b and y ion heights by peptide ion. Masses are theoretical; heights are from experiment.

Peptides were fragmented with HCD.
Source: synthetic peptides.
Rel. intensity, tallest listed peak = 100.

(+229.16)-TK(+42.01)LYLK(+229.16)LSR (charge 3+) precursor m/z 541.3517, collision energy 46
501.323=100 = b2+
175.119=87 = y1+
614.407=72 = b3+
777.471=41 = b4+
624.410=31 = b6++
331.218=27 = b1+
262.151=19 = y2+
375.235=17 = y3+
890.555=16 = b5+
1008.640=14 = y6+
646.419=13 = y8++
845.577=12 = y5+
1121.724=11 = y7+
504.824=10 = y6++
561.366=10 = y7++
251.165=9 = b2++
423.292=7 = y5++
366.750=3 = y4++
680.952=2 = b7++

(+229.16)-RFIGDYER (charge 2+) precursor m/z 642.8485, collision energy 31
467.225=100 = y3+
818.472=92 = b5+
175.119=60 = y1+
1110.578=40 = b7+
899.426=20 = y7+
409.740=14 = b5++
386.271=12 = b1+
555.793=11 = b7++
752.357=4 = y6+
981.536=3 = b6+
304.162=2 = y2+
533.340=2 = b2+
639.273=2 = y5+
646.424=2 = b3+
703.445=2 = b4+
491.271=1 = b6++
582.252=1 = y4+

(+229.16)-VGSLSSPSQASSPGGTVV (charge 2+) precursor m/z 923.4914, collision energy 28
529.298=100 = y6+
1317.685=100 = b12+
760.440=36 = b6+
1230.653=33 = b11+
1143.621=31 = b10+
1072.584=20 = b9+
616.330=14 = y7+
673.408=13 = b5+
586.376=8 = b4+
944.525=7 = b8+
1086.543=5 = y12+
703.362=4 = y8+
217.155=3 = y2+
473.292=3 = b3+
774.399=3 = y9+
857.493=3 = b7+
1471.759=2 = b14+
1528.781=2 = b15+
318.202=1 = y3+
386.260=1 = b2+
902.458=1 = y10+

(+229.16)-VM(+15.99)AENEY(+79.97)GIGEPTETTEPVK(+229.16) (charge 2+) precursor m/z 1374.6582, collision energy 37
572.397=100 = y3+
376.276=52 = y1+
1230.678=28 = y9+
329.239=23 = b1+
701.440=14 = y4+
903.535=12 = y6+
802.487=10 = y5+
1416.742=9 = y11+
476.274=7 = b2+
790.397=7 = b5+
1518.639=7 = b11+
919.439=5 = b6+
1332.574=5 = b9+
676.354=4 = b4+
1032.578=4 = y7+
1162.469=4 = b7+
1219.490=4 = b8+
475.344=3 = y2+